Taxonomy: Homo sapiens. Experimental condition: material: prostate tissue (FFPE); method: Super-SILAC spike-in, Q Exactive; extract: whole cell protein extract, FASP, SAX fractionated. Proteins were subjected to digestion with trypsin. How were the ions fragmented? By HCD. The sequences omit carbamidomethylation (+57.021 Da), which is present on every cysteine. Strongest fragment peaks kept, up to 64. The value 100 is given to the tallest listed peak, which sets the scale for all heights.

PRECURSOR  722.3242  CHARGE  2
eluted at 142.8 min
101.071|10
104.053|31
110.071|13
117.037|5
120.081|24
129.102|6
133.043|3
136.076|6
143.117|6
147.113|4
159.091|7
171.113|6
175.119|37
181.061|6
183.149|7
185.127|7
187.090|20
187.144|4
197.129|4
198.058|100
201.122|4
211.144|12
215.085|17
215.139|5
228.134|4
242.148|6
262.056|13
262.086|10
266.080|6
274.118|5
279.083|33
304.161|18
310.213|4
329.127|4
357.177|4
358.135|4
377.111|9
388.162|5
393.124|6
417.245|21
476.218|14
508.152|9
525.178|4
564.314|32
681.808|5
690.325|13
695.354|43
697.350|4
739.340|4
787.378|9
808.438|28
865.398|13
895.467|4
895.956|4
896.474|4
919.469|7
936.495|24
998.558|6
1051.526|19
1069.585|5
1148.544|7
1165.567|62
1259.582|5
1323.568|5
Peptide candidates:
#1 MM[Oxidation]NDQLMFLER [0.80]
#2 M[Oxidation]MNDQLMFLER [0.15]
The doubt is over which residue is modified.
Observed mass: 1442.634 Da
Ion assignments under the best match: 1165.567 = y9; 695.354 = y5; 175.119 = y1; 279.083 = b2; 564.314 = y4; 104.053 = imm(M); 808.438 = y6; 936.495 = y7; 120.081 = imm(F); 417.245 = y3; 1051.526 = y8; 304.161 = y2; 215.085 = b2-CH4SO; 690.325 = precursor-CH4SO 2+; 101.071 = imm(Q); 262.086 = int M[Oxidation]N; 508.152 = b4; 377.111 = int M[Oxidation]ND; 919.469 = y7-NH3; 1148.544 = y9-NH3; 393.124 = b3; 242.148 = int QL; 358.135 = int NDQ; 329.127 = b3-CH4SO; 357.177 = int DQL